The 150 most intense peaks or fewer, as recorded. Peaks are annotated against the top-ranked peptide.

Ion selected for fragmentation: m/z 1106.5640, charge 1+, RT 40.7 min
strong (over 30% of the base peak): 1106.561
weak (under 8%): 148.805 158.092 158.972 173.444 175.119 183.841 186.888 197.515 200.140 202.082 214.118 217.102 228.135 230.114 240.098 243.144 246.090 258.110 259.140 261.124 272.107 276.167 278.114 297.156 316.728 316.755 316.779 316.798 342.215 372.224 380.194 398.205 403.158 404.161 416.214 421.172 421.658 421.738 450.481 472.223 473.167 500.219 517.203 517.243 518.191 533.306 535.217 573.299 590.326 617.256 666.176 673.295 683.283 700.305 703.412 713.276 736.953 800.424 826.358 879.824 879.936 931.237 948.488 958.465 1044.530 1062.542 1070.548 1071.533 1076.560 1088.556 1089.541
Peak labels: 175.119 is y1 +R | 276.167 is y2 +T | 533.306 is y5 +GSL | 590.326 is y6 +G | 703.412 is y7 +L | 948.488 is y9 +MN | 404.161 is b4 | 517.243 is b5 +L | 573.299 is y6-NH3 | 800.424 is y8-NH3 | 500.219 is b5-NH3 | 700.305 is b8-H2O | 1088.556 is precursor-H2O | 1089.541 is precursor-NH3 | 1106.561 is precursor | 202.082 is GGS internal | 228.135 is LGG internal
Assignment: GTMNLGGSLTR (99%)
Molecular formula: C44H79N15O16S
Error: +1.6 ppm
Explained intensity: 76%
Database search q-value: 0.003
Protein: F-actin-capping protein subunit beta (CAPZB, P47756)
Residues: 185-195

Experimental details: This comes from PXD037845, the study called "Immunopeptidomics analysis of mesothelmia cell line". The sample was obtained from Homo sapiens. The peptides were measured without protease digestion. The measurements were made on Orbitrap Fusion.